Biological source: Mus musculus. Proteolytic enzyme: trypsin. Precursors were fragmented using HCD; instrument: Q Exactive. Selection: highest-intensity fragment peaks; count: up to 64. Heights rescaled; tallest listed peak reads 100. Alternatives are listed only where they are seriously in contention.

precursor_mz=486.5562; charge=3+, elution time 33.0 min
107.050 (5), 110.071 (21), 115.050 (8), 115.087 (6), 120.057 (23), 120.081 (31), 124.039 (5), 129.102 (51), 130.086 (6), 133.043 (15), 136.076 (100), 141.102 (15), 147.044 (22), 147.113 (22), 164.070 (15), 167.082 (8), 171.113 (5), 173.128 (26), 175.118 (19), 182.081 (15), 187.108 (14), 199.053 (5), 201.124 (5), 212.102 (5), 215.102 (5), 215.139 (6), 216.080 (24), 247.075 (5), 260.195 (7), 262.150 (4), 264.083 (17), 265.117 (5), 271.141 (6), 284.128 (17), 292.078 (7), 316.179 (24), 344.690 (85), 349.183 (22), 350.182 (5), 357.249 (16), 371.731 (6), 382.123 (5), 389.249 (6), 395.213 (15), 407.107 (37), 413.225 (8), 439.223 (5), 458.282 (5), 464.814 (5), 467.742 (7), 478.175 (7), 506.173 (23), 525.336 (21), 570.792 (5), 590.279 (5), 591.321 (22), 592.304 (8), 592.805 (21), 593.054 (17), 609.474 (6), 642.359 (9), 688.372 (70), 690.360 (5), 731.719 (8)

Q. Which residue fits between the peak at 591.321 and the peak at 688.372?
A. It works out to 97.051, which fits proline (P) (residue mass 97.053).

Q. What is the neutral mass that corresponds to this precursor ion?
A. Mass (neutral) 1456.647 Da, computed as (m/z − 1.00728) × 3.

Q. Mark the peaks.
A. y1 (175.118) | y2 (262.150) | y3 (349.183) | y4 (591.321) | y5 (688.372) | y5^2 (344.690) | y6^2 (395.213) | b2 (292.078) | b3 (407.107) | b4 (506.173) | y7-H2O^2 (467.742) | a1 (133.043) | a2 (264.083) | a4 (478.175) | internal DV-CO (187.108) | internal DV (215.102) | internal MD (247.075) | internal YT (265.117) | Imm-Y (136.076)

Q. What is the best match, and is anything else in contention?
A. C(cam)MDVYTPK(gg)SSR (0.99)

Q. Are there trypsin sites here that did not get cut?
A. The peptide contains none.

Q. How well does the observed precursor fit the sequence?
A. Referenced to the computed m/z of 486.5552, the error is +2.0 ppm.

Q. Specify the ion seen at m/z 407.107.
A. At m/z 407.107 the ion is b3, which denotes the first 3 residues (CMD), charge 1+.

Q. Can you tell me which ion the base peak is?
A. m/z 136.076 is assigned as Imm-Y, that is, the immonium ion of tyrosine.